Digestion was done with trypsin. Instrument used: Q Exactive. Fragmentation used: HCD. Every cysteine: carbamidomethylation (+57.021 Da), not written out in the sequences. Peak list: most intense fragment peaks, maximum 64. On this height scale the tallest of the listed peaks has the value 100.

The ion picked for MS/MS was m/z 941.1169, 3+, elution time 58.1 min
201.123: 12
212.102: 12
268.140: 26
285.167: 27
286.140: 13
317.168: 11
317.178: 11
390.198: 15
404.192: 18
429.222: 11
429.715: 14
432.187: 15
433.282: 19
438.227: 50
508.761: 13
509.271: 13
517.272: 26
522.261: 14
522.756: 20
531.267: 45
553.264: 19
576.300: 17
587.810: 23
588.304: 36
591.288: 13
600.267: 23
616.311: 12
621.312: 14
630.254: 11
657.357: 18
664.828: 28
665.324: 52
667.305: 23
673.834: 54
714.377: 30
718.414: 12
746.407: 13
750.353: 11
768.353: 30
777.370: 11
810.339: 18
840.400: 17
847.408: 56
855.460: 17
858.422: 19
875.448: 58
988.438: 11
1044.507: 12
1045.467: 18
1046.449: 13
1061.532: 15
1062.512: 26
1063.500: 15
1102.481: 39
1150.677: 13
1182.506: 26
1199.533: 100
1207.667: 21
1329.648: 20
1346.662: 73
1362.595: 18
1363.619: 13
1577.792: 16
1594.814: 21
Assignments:
m/z 212.102: PGG internal
m/z 268.140: b2-NH3
m/z 285.167: b2
m/z 286.140: IGD internal
m/z 317.168: b6²⁺
m/z 390.198: y3
m/z 429.222: b8-H2O²⁺
m/z 429.715: b8-NH3²⁺
m/z 432.187: PGGGY internal
m/z 438.227: b8²⁺
m/z 522.261: b9-H2O²⁺
m/z 522.756: b9-NH3²⁺
m/z 531.267: b9²⁺
m/z 553.264: y4
m/z 576.300: b5
m/z 587.810: b10²⁺
m/z 591.288: PGHGLE internal
m/z 600.267: y11²⁺
m/z 664.828: b12-H2O²⁺
m/z 665.324: b12-NH3²⁺
m/z 667.305: y5
m/z 673.834: b12²⁺
m/z 718.414: a7
m/z 746.407: b7
m/z 768.353: y6
m/z 858.422: b8-NH3
m/z 875.448: b8
m/z 988.438: y8
m/z 1044.507: b9-NH3
m/z 1045.467: y9
m/z 1061.532: b9
m/z 1102.481: y10
m/z 1182.506: y11-NH3
m/z 1199.533: y11
m/z 1346.662: b12
m/z 1362.595: y12
Plausible peptides:
  QRPGHGLEWIGDIYPGGGYTNYNEK (99%)
PTMs: none
Molecular formula: C127H181N35O39
Precursor mass error: +1.2 ppm
Backbone bonds with an ion: 17 of 24
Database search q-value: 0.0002
Neutral mass: 2820.329 Da